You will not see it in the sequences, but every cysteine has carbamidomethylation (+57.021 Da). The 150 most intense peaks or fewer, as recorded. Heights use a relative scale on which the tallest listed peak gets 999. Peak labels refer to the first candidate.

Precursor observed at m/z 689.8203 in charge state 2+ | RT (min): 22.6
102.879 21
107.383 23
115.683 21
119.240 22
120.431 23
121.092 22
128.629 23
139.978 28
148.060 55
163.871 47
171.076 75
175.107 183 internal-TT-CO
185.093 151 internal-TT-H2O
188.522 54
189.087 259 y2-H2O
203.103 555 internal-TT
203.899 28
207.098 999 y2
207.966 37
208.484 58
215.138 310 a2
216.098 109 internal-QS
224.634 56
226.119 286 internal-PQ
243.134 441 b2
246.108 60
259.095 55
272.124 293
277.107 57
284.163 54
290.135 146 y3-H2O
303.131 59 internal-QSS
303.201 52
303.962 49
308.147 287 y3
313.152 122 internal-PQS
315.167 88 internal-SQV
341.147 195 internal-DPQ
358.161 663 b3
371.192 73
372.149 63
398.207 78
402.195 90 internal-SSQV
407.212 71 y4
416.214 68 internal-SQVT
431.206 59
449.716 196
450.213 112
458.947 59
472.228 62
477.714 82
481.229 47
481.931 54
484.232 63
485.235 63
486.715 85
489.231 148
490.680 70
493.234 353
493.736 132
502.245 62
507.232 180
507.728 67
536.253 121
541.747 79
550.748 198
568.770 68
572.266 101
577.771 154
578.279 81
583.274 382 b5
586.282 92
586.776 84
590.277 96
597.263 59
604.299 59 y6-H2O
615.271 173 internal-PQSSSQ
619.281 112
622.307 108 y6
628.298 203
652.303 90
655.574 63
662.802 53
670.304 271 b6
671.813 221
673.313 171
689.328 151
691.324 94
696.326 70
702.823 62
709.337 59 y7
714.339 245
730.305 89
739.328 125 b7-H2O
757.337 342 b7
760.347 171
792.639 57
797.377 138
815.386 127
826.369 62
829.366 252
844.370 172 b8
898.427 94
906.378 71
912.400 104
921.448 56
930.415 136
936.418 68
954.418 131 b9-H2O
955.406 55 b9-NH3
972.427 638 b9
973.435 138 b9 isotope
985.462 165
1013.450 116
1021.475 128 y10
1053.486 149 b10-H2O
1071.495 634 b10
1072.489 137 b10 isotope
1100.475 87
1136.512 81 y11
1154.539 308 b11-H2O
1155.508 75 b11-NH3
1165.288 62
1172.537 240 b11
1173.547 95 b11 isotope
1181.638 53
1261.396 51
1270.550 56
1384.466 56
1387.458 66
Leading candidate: LEDPQSSSQVTTS
Certainty: 0.99
Explained intensity: 54%
Neutral mass: 1377.626 Da
Stretches of unproven order: L1-E2, P4-Q5, T12-S13

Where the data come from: The sample: run type: standard. Fragmentation by HCD. Source: synthetic peptides.